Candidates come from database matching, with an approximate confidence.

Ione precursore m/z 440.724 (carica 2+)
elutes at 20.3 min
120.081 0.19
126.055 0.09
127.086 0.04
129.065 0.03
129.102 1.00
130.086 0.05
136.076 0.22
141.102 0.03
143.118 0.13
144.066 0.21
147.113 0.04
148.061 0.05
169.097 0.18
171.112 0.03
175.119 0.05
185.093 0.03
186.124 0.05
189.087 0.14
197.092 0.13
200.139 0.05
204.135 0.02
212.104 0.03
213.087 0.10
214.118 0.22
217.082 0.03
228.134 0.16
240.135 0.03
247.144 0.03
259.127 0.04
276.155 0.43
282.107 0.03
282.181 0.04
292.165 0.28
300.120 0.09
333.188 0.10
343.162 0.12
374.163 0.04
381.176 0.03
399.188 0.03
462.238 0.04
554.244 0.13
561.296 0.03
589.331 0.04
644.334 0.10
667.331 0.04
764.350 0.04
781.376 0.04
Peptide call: VNLDYKE (confidence 0.98)
Molecular formula: C39H61N9O14
Explained intensity: 30%
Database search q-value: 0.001
Protein: Allergen Asp f 4 (AFUA_2G03830, O60024)
Location: 316-322
Specificity: one end was not made by the enzyme
Fragment matches:
- 276.16: y2
- 214.12: b2
- 136.08: imm. Y
- 554.24: y4
- 197.09: b2-NH3
- 343.16: internal NLD
- 148.06: y1
- 186.12: a2
- 781.38: y6
- 259.13: y2-NH3
- 667.33: y5
- 764.35: y6-NH3

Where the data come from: The study profiles surface-exposed and secreted proteins of allergenic fungal conidia by trypsin shaving, comparing the Aspergillus fumigatus surface proteome across growth temperatures and germination stages, and extends the comparison to Alternaria alternata, Penicillium rubens and Cladosporium herbarum. Sample conditions: material: resting conidia. Proteins were subjected to digestion with trypsin. Analysis was carried out on Q Exactive.